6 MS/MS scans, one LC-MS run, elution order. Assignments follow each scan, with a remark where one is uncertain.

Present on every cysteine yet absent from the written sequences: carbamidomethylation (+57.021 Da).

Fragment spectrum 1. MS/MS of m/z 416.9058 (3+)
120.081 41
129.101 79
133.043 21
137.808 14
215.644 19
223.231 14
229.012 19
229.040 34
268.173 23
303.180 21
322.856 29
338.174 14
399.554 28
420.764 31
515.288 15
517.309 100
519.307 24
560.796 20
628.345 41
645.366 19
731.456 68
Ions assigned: y2 303.180; y4 517.309; y5 645.366; b2(2+) 129.101; y5-NH3 628.345; F immonium 120.081
Sequence: KKFAEQTLRQ [0.90]
Modifications: none | Molecular formula: C55H93N17O16 | Order not shown by the fragments: F3-E5, T7-L8, R9-Q10

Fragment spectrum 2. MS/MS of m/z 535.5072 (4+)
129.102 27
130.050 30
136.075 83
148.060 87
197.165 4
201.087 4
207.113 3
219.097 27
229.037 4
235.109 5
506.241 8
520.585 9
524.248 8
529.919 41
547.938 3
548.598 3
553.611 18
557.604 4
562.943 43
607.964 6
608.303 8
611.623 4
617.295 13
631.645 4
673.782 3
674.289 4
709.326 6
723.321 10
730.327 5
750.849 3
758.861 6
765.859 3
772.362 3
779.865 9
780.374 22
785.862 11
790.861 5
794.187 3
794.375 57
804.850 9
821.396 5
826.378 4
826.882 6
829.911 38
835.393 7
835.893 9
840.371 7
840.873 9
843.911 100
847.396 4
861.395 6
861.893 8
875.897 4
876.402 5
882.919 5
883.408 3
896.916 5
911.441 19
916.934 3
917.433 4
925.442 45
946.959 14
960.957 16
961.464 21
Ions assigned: y1 148.060; y2 219.097; b13(2+) 758.861; b13(3+) 506.241; b14(2+) 794.375; b14(3+) 529.919; b15(2+) 843.911; b15(3+) 562.943; b16(2+) 925.442; b16(3+) 617.295; b17(2+) 960.957; y1-H2O 130.050; y2-H2O 201.087; y14-NH3(2+) 840.371; b14-NH3(2+) 785.862; b15-NH3(2+) 835.393; b16-NH3(2+) 916.934; int. YA-CO 207.113; int. YA 235.109; Y immonium 136.075; b15-NH3(2+)+i 835.893; y14-NH3(2+)+i 840.873; b16-NH3(2+)+i 917.433; b17(2+)+i 961.464
Sequence: KIGGSERCPRCSQAVYAAE [0.90]
Modifications: only the fixed ones | Molecular formula: C87H143N29O30S2 | Order not shown by the fragments: K1-Q13

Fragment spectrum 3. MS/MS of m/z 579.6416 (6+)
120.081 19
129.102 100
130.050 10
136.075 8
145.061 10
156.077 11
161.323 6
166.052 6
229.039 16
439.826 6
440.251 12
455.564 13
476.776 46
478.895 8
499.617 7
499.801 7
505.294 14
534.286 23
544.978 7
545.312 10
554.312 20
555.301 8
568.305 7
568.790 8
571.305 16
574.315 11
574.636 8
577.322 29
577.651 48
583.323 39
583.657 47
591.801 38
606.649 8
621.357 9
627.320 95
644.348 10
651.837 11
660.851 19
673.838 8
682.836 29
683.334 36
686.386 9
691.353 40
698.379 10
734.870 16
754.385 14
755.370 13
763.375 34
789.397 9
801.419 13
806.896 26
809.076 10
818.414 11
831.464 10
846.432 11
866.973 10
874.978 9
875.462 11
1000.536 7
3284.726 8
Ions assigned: y8(2+) 476.776; y9(2+) 534.286; y10(2+) 591.801; y11(2+) 627.320; y12(2+) 691.353; y13(2+) 734.870; y14(2+) 763.375; y15(2+) 806.896; b14(3+) 505.294; b15(3+) 554.312; b16(3+) 583.323; y1-NH3 130.050; y12-NH3(2+) 682.836; int. SG 145.061; F immonium 120.081; b16(3+)+i 583.657; y12-NH3(2+)+i 683.334
Sequence: KISVPPVRNLHQSGFSLSGSQADDHIARRTAQ [0.90]
Modifications: none | Molecular formula: C148H242N50O47 | Order not shown by the fragments: K1-G14, H25-Q32

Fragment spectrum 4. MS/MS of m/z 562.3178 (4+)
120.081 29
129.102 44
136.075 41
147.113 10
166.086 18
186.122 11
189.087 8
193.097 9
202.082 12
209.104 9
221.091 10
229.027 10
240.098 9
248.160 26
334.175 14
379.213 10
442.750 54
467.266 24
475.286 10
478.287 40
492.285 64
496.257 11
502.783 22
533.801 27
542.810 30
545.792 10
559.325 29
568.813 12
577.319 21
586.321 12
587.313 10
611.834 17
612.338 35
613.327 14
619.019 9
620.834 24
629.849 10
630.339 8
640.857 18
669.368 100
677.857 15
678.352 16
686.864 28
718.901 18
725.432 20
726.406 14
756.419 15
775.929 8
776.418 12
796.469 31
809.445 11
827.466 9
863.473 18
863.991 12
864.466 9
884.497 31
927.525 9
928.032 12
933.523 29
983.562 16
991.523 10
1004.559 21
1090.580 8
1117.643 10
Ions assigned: y1 166.086; y9 1090.580; y9(2+) 545.792; b17(2+) 927.525; F immonium 120.081; b17(2+)+i 928.032
Sequence: KTILKDATLTALDRGQQQVF [0.60] or another sequence or form [0.40]
Probable co-eluting peptide: KDGRISVAGVTSSNVGYLAHAIHQVTK, charge 5, m/z 562.51; its peaks: y1 147.113; y2 248.160; y4 475.286; y6 725.432; y7 796.469; b9 884.497; y8 933.523; b10 983.562; y9 1004.559; y10 1117.643

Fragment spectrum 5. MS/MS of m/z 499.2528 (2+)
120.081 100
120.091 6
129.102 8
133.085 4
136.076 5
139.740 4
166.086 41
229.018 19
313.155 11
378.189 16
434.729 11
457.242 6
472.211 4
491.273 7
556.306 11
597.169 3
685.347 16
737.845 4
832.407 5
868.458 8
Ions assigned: y1 166.086; y2 313.155; b4 457.242; b5 556.306; b6 685.347; b7 832.407; F immonium 120.081
Sequence: KNVDVEFF [0.98]
Modifications: none | Molecular formula: C47H68N10O14 | Order not shown by the fragments: K1-D4

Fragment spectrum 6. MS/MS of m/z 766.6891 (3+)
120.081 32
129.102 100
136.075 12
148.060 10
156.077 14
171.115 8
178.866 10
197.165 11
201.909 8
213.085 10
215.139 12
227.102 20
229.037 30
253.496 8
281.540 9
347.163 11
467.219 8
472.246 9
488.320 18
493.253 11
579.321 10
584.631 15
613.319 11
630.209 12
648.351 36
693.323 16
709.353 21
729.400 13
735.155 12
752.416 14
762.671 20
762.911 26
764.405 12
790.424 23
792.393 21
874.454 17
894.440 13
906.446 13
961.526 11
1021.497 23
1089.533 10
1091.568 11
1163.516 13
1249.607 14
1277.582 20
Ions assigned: y5 579.321; y9 1021.497; b4 488.320; b5 648.351; b7 874.454; b9 1163.516; b10 1277.582; y2-NH3 213.085; y8-H2O 906.446; int. TDLH 467.219; F immonium 120.081
Sequence: KFVLCPECENPETDLHVNP [0.90]
Modifications: only the fixed ones | Molecular formula: C99H152N26O33S2 | Order not shown by the fragments: K1-L4, P6-E7, C8-E9, P11-D14, L15-P19

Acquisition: The sample was taken from Homo sapiens. Conditions of this sample: material: frontal cortex; clinical group: Alzheimer's disease. Protein cleavage by Lys-N. Data were collected with HCD fragmentation on Orbitrap Eclipse.